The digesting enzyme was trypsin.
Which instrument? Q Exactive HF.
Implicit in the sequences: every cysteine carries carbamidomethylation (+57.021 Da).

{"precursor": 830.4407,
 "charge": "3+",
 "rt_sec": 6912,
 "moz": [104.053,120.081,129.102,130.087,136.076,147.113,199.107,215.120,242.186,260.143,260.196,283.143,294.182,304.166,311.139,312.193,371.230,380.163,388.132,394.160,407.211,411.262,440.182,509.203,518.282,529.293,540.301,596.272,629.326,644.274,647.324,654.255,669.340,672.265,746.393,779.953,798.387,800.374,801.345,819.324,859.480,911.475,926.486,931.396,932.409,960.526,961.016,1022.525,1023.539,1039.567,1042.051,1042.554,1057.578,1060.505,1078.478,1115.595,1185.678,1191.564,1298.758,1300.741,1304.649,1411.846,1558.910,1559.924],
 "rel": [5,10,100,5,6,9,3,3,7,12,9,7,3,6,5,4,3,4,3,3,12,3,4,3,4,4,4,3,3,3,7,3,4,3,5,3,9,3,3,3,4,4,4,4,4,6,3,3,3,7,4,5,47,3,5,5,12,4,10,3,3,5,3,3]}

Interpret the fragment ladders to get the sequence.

The precursor sits at m/z 830.4407 with charge 3+, so the neutral mass is 2488.300 Da.

y ions read from the C-terminal end; the starting point is water plus a proton (19.018):
y1 147.113: +128.095 = K
y2 260.196: +113.083 = L/I
y4 518.282: +258.086 = possibly E + E
y5 647.324: +129.042 = E
y6 746.393: +99.069 = V
y7 859.480: +113.087 = L/I
y8 960.526: +101.046 = T
y9 1057.578: +97.052 = P
y10 1185.678: +128.100 = K
y11 1298.758: +113.080 = L/I
y12 1411.846: +113.088 = L/I
y13 1558.910: +147.064 = F
From the end of the y ladder to the whole peptide (MH+): 930.40 = a gap of unknown composition

Beginning at a proton (1.007), read the b ions from the N-terminus:
b2 260.143: +259.136 = tentatively K + M, order unknown
b3 407.211: +147.068 = F
b 800.374: +393.163 = a gap of unknown composition
b 931.396: +131.022 = M
b 1078.478: +147.082 = F
b 1191.564: +113.086 = L/I
b 1304.649: +113.085 = L/I

What the steps support is [gap 259.136]F[gap 393.163]MFLLKPTLVE[gap 258.086]LK; they leave the rest open. Mass does not tell L from I, so L stands for either.

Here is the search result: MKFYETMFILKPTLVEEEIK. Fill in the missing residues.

The gap of 259.136 is MK, calculated 259.135.
The gap of 393.163 is YET, calculated 393.154.
The gap of 258.086 is EE, calculated 258.085.
Peptide mass: 2488.300 Da (calculated).

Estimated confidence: 0.99
Annotated peaks:
- 104.053: immonium M
- 120.081: immonium F
- 129.102: y1-H2O
- 130.087: y1-NH3
- 136.076: immonium Y
- 147.113: y1
- 199.107: PT internal
- 242.186: y2-H2O
- 260.143: b2
- 260.196: y2
- 283.143: FY-CO internal
- 294.182: PTL-H2O internal
- 311.139: FY internal
- 312.193: PTL internal
- 371.230: y3-H2O
- 380.163: TMF internal
- 394.160: YET internal
- 407.211: b3
- 411.262: PTLV internal
- 440.182: FYE internal
- 509.203: ETMF internal
- 518.282: y4
- 529.293: y9++
- 540.301: PTLVE internal
- 596.272: b9++
- 629.326: y5-H2O
- 647.324: y5
- 746.393: y6
- 779.953: y13++
- 800.374: b6
- 859.480: y7
- 931.396: b7
- 960.526: y8
- 1039.567: y9-H2O
- 1042.051: y17++
- 1042.554: y17++ isotope
- 1057.578: y9
- 1078.478: b8
- 1115.595: y18++
- 1185.678: y10
- 1191.564: b9
- 1298.758: y11
- 1304.649: b10
- 1411.846: y12
- 1558.910: y13
- 1559.924: y13 isotope